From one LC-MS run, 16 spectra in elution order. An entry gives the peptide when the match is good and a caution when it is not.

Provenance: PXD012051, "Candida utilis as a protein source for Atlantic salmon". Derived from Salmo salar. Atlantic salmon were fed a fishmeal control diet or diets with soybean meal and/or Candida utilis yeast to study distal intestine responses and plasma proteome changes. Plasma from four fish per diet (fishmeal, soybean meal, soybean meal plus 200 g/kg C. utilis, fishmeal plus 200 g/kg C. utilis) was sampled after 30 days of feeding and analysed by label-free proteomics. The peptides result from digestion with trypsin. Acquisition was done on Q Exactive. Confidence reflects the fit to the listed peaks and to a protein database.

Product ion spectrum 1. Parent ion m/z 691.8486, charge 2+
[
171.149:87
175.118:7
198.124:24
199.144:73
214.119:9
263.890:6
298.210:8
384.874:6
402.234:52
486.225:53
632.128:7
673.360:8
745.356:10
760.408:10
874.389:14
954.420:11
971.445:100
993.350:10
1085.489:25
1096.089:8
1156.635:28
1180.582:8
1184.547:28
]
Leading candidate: VVVNPENNN[Deamidated]GPTK
Conf.: fairly high
Next best: VVVNPEN[Deamidated]NNGPTK [very low]
Same sequence; the site is what is uncertain.
Bond coverage: 6 of 12
What each peak is (first sequence): a2 171.149, b2 199.144, VN internal 214.119, b3 298.210, y4 402.234, y9++ 486.225, y7 745.356, y8 874.389, y9-NH3 954.420, y9 971.445, y10 1085.489, y11 1184.547

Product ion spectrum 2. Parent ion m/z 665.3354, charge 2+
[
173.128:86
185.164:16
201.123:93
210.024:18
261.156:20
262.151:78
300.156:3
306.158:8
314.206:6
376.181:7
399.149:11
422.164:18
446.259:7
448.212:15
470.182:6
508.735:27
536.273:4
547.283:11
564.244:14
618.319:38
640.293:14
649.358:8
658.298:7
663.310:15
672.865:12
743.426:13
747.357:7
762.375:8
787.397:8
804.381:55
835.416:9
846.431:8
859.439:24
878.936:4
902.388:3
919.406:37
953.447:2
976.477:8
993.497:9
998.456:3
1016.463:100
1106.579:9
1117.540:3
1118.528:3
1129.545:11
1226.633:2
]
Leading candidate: TVLPDGEAVADSR
Conf.: high
Bond coverage: 9 of 12
Protein: Alpha-2-macroglobulin isoform X1 (LOC106612540, A0ABM3FAX4)
What each peak is: a2 173.128, b2 201.123, y2 262.151, EAV internal 300.156, b3 314.206, PDGE internal 399.149, y4 448.212, y10++ 508.735, y5 547.283, y6 618.319, y7 747.357, y8 804.381, y9-NH3 902.388, y9 919.406, y10-H2O 998.456, y10 1016.463, y11 1129.545

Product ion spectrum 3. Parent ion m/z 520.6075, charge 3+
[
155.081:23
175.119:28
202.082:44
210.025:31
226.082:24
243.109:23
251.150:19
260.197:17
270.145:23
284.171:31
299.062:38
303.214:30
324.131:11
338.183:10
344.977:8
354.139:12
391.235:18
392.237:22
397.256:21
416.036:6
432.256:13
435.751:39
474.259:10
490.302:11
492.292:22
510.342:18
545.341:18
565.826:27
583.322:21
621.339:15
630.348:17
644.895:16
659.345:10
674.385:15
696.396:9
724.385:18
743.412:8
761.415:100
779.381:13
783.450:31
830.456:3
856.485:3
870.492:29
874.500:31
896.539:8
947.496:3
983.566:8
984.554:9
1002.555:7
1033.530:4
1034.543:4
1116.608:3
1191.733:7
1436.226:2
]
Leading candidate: SNLENQISEIEKR
Conf.: high
Bond coverage: 10 of 12
Protein: Leucine-rich repeat-containing protein DDB_G0290503 isoform X1 (LOC106569441, A0ABM3CUI0)
What each peak is: y1 175.119, b2 202.082, y2 303.214, y3 432.256, y4 545.341, y5 674.385, y6-H2O 743.412, y6 761.415, y7-H2O 856.485, y7 874.500, y8-H2O 984.554, y8 1002.555, y9 1116.608

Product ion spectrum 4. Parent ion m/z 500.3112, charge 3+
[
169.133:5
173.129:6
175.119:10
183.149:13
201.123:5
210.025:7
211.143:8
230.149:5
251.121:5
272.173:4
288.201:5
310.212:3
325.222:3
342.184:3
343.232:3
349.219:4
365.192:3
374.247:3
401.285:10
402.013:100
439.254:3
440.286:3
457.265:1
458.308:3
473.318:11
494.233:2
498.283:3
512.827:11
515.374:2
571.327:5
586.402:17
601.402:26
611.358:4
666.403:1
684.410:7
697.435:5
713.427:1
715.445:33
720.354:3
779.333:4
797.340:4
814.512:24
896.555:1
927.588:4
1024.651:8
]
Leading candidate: TKLMPIVEIVRAK as its M+1 isotope
Conf.: high
Bond coverage: 9 of 12
What each peak is: y2-NH3 201.123, b2 230.149, PIV internal 310.212, b3-H2O 325.222, LMP internal 342.184, b3 343.232, y6-H2O++ 349.219, y3 374.247, PIVE internal 439.254, y4 473.318, y9++ 512.827, b5 571.327, y5 586.402, b6-H2O 666.403, b6 684.410, y6-H2O 697.435, y6 715.445, y7 814.512, y8 927.588, y9 1024.651

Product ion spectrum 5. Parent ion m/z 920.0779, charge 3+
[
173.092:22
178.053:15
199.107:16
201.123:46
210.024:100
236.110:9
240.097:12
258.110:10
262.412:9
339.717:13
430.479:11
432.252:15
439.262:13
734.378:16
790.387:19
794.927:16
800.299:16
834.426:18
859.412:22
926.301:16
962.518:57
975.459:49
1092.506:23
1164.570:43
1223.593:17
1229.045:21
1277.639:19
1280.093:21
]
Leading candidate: AETGSESFTMGMN[Deamidated]HLSDKTTAEVTGR
Conf.: medium
What each peak is: a2 173.092, LS internal 201.123, y4 432.252, y8 834.426, y16++ 859.412, y9 962.518, y18++ 975.459, y20++ 1092.506, y11 1164.570, y23++ 1229.045, y12 1277.639

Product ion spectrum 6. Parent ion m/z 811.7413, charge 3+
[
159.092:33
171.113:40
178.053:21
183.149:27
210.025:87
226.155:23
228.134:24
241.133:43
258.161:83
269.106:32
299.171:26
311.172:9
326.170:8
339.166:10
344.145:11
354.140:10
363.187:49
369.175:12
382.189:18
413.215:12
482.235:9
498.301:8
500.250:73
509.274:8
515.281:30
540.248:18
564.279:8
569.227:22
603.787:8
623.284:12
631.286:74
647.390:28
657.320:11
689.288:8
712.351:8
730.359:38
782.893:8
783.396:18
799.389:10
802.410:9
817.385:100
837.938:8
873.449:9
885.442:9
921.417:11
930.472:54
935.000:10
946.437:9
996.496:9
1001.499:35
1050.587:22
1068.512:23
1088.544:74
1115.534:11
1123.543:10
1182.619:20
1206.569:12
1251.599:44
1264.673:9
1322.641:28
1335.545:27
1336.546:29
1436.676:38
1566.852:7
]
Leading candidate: AVQNLDDIKNAYSALSVMHSEK
Conf.: medium
What each peak is: b2 171.113, VQ internal 228.134, MH internal 269.106, b3 299.171, LDD internal 344.145, HSE internal 354.140, y3 363.187, b4 413.215, y4-H2O 482.235, y4 500.250, b5-NH3 509.274, y5 631.286, y6-H2O 712.351, y6 730.359, y14++ 782.893, y7 817.385, y8 930.472, y9 1001.499, y10 1088.544, y20-NH3++ 1123.543, b11 1182.619, y11 1251.599, y12 1322.641, y13 1436.676

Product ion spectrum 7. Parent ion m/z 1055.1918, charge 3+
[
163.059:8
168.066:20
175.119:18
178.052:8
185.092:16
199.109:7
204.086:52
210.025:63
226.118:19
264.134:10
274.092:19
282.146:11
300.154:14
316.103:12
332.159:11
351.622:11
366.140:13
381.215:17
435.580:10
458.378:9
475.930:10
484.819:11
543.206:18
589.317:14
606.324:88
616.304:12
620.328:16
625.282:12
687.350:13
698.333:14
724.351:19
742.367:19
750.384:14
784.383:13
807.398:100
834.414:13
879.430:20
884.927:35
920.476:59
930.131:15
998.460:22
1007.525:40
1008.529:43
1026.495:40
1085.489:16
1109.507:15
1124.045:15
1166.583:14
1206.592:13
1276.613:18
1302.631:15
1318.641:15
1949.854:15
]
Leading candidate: VTFDRPYKPSDDQFAVEFVIGGSPQFSK as its M+2 isotope
Conf.: fairly high
Bond coverage: 8 of 27
Protein: protein-glutamine gamma-glutamyltransferase (F13A, C0H9Z9)
What each peak is: AVE internal 300.154, y3 381.215, PSDDQ internal 543.206, y5 606.324, y7 750.384, y8 807.398, b7 879.430, y9 920.476, b17++ 998.460, b8 1007.525, b8 isotope 1008.529, b21++ 1206.592, b24-NH3++ 1318.641

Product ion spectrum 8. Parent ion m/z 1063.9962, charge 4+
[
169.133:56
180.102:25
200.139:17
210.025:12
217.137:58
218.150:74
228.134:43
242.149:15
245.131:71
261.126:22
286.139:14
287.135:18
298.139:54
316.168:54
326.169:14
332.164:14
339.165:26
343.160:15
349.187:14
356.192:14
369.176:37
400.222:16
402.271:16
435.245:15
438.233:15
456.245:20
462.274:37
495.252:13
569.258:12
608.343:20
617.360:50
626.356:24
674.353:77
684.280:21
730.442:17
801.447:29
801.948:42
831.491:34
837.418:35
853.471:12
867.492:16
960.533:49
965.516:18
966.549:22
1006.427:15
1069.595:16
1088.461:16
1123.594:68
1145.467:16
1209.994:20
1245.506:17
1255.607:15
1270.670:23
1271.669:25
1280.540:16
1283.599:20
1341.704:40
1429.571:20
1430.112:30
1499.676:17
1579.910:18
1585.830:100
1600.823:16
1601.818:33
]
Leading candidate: DVIGGGLIQVQVQEPAEAAGDYC[Carbamidomethyl]TSYTDC[Carbamidomethyl]STKYPDLMAK as its M+2 isotope
Conf.: low
What each peak is: y2-H2O 200.139, y2 218.150, y3-NH3 332.164, y3 349.187, y9+++ 356.192, y4 462.274, y6 674.353, y7 837.418, b9 853.471, y8 965.516

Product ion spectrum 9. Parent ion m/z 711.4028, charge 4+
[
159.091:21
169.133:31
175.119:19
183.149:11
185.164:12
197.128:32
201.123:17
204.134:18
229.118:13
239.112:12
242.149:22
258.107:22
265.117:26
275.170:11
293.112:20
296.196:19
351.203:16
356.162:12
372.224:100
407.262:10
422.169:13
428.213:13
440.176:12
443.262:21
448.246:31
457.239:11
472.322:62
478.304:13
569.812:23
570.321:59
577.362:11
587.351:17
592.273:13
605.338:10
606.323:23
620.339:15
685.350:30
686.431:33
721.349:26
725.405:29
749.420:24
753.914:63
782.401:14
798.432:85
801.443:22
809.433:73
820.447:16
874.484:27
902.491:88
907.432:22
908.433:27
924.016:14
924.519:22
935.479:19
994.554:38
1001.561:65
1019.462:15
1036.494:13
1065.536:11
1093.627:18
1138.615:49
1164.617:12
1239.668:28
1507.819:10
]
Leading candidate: DIKNVDLPVVLQGPITHVTDVDAILR as its M+2 isotope
Conf.: high
Bond coverage: 17 of 25
Protein: Leucine-rich repeat-containing protein DDB_G0290503 isoform X1 (LOC106569441, A0ABM3CUI0)
What each peak is: PV-CO internal 169.133, y1 175.119, PV internal 197.128, a2 201.123, b2 229.118, TH internal 239.112, LQ internal 242.149, PVV internal 296.196, b8++ 448.246, KNVD internal 457.239, y4 472.322, y10++ 569.812, b5 570.321, y5 587.351, y11++ 620.339, b6 685.350, y13++ 725.405, y14++ 753.914, b7 798.432, y7 801.443, y15-NH3++ 809.433, y16++ 874.484, y8 902.491, y17++ 924.016, y17++ isotope 924.519, b9 994.554, y9 1001.561, b10 1093.627, y10 1138.615, y11 1239.668

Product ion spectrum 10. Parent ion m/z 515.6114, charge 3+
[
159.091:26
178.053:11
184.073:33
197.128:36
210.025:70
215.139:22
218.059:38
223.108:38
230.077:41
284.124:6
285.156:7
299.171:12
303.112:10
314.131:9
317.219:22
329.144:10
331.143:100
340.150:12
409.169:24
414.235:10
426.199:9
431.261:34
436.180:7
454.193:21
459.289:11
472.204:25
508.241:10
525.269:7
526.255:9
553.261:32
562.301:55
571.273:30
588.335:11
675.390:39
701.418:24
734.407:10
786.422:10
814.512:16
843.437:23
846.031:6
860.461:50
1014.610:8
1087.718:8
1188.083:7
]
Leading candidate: EIDNVIGQLMNGLK as its M+1 isotope
Conf.: high
Bond coverage: 7 of 13
What each peak is: a2 215.139, NGL internal 285.156, IGQ internal 299.171, MNG internal 303.112, y3 317.219, DNV internal 329.144, b3-H2O 340.150, y4-NH3 414.235, y4 431.261, b4-H2O 454.193, b4 472.204, b5-H2O 553.261, y5 562.301, b5 571.273, y6 675.390, y7-NH3 786.422, y8-NH3 843.437, y8 860.461

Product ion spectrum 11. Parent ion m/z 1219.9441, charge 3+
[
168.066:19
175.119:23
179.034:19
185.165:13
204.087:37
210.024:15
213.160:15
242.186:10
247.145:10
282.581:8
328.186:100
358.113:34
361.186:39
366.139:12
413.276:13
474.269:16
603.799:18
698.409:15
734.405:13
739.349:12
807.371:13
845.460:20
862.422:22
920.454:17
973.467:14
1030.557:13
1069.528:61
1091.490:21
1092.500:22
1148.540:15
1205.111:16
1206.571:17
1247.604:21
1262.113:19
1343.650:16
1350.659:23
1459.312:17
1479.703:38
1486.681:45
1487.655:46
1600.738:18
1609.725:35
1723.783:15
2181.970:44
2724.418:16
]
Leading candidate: VLDLKEGESYLLIGDTADLMQSGHGFEYVLGER as its M+3 isotope
Conf.: fairly high
Bond coverage: 11 of 32
Protein: LOW QUALITY PROTEIN: complement C3 (LOC106586139, A0A1S3PMF1)
What each peak is: y1 175.119, a2 185.165, b2 213.160, LK internal 242.186, b3 328.186, y3 361.186, y4 474.269, y10++ 603.799, b6 698.409, y9 1069.528, y20++ 1091.490, y10 1206.571, y12 1350.659, y14 1609.725, y20 2181.970

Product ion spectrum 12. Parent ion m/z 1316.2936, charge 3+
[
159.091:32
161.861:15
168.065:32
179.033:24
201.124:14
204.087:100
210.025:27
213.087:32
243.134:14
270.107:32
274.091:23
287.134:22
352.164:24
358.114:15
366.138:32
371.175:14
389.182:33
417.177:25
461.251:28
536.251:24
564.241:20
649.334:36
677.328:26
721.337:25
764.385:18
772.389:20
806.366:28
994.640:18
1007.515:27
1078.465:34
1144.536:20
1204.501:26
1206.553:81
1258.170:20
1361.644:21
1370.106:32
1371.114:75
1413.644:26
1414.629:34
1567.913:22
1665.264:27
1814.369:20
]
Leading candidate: LSPDGFFLEISPVSVANEGDYEC[Carbamidomethyl]VIKQNDMEWQK as its M+2 isotope
Conf.: low
What each peak is: imm(W) 159.091, b2 201.124, PDG internal 270.107, y4-NH3++ 287.134, y5-H2O++ 352.164, PDGF internal 417.177, y3 461.251, PDGFFL internal 677.328, y5 721.337, y8 1078.465, y9 1206.553, y24++ 1413.644

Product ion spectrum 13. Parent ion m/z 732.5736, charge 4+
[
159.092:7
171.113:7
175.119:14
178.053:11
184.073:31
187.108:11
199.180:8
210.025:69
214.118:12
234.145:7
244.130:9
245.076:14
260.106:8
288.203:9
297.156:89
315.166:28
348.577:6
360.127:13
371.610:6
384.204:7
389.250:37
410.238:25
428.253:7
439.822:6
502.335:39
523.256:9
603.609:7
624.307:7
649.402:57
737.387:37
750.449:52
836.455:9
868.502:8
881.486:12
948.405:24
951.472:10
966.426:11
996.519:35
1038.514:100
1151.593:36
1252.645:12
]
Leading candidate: DVKEFMDTMLGDC[Carbamidomethyl]SGNEDMTFLTLR as its M+2 isotope
Conf.: low
Next best: DVKEFMDTMLGDC[Carbamidomethyl]SGN[Deamidated]EDMTFLTLR as its M+1 isotope [very low]
The 1 Da shift has two readings: isotope or deamidation.
Protein: Apolipoprotein B-100 (apoba, A0A1S3SQ44)
What each peak is (first sequence): y1 175.119, a2 187.108, y2 288.203, y3 389.250, y4 502.335, y5 649.402, y6 750.449, y7 881.486, b8-H2O 948.405, b8 966.426, y8 996.519

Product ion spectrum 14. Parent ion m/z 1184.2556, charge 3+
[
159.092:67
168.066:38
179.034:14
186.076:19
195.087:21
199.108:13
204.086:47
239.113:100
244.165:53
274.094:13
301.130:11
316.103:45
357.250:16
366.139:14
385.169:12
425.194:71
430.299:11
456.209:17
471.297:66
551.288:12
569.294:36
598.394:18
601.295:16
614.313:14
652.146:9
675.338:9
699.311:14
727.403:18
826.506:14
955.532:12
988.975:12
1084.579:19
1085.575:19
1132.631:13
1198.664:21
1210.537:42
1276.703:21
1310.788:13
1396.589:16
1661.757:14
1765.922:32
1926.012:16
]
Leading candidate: AEGTEKTDTYNWLLC[Carbamidomethyl]PTGEALIEEVELQLPK as its M+3 isotope
Conf.: fairly high
Bond coverage: 9 of 30
Protein: Alpha-2-macroglobulin (LOC106612537, A0ABM3FAY5)
What each peak is: imm(W) 159.092, y2 244.165, y3 357.250, PTGE internal 385.169, PTGEA internal 456.209, PTGEAL internal 569.294, y5 598.394, y7 826.506, y8 955.532, y9 1084.579, y9 isotope 1085.575, b11 1210.537, b12 1396.589, y17 1926.012

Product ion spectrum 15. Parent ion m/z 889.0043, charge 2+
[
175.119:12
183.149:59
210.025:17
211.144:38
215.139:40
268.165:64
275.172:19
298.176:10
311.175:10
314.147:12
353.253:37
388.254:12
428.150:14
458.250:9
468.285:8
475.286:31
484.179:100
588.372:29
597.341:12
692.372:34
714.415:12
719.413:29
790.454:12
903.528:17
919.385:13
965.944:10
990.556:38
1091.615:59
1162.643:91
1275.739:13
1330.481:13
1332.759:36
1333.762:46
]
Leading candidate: FSPLGIATSLAMLSLGAK
Conf.: high
Bond coverage: 12 of 17
Protein: Alpha-1-antitrypsin homolog (LOC106608112, A0A1S3SAE4)
What each peak is: PL-CO internal 183.149, PL internal 211.144, PLG internal 268.165, y3 275.172, SPL internal 298.176, b3-H2O 314.147, y4 388.254, y5 475.286, y6 588.372, b6-H2O 597.341, y15-H2O++ 714.415, y7 719.413, y8 790.454, y9 903.528, y10 990.556, y11 1091.615, y12 1162.643, y13 1275.739, y14 1332.759, y14 isotope 1333.762

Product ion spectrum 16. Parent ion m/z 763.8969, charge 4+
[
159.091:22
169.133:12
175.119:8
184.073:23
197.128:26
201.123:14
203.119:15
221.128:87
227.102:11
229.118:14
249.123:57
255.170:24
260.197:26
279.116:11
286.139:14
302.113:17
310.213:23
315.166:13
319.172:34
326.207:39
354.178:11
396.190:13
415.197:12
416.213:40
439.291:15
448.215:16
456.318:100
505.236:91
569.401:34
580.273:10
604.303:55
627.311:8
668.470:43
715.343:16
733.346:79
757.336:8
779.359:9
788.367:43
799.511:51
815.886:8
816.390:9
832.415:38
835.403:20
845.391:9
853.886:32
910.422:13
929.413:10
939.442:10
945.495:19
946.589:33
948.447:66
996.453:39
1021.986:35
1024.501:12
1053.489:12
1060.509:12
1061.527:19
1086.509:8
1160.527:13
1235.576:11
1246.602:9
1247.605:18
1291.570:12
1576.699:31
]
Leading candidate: DAKTPEDIRDGFTEMLGDLFMVLPVIK as its M+2 isotope
Conf.: high
Bond coverage: 12 of 26
What each peak is: y2 260.197, LGD internal 286.139, VLP internal 310.213, b3 315.166, b4 416.213, y4-NH3 439.291, y4 456.318, y5 569.401, y6 668.470, b7 757.336, b14-H2O++ 779.359, b14++ 788.367, y7 799.511, b15++ 853.886, b16++ 910.422, b18++ 996.453